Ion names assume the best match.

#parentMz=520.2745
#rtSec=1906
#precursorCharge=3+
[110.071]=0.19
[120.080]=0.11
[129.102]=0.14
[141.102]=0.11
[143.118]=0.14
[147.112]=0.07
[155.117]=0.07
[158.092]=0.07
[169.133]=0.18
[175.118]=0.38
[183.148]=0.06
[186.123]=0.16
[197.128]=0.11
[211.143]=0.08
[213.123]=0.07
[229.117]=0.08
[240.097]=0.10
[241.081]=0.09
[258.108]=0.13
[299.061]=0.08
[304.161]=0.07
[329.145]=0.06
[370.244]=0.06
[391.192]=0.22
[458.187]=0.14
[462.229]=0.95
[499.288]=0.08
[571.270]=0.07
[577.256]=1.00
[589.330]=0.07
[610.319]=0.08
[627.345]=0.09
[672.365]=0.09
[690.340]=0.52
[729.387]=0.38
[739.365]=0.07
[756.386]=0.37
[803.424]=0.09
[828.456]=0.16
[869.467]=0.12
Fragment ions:
b2-H2O++: 141.102
y1-NH3: 158.092
y1: 175.118
b1: 186.123
internal-LD: 229.117
internal-EQ-H2O: 240.097
internal-EQ: 258.108
y2: 304.161
internal-AEQ: 329.145
b3: 370.244
y3: 391.192
internal-AEQE: 458.187
y4: 462.229
b4: 499.288
y5: 577.256
b5-NH3: 610.319
b5: 627.345
y6: 690.340
b6-NH3: 739.365
b6: 756.386
y7: 803.424
b7: 869.467
Proposed peptide: [Carbamidomethyl]-KIAEQELLDASER [fairly high]
Monoisotopic mass: 1557.7999 Da; Mass error: +1.2 ppm; Precursor neutral mass: 1557.802 Da; Order taken from the database: I2-A3

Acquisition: Recorded for this sample: genotype: wild type. Digest: trypsin. MS2 fragmentation method: HCD.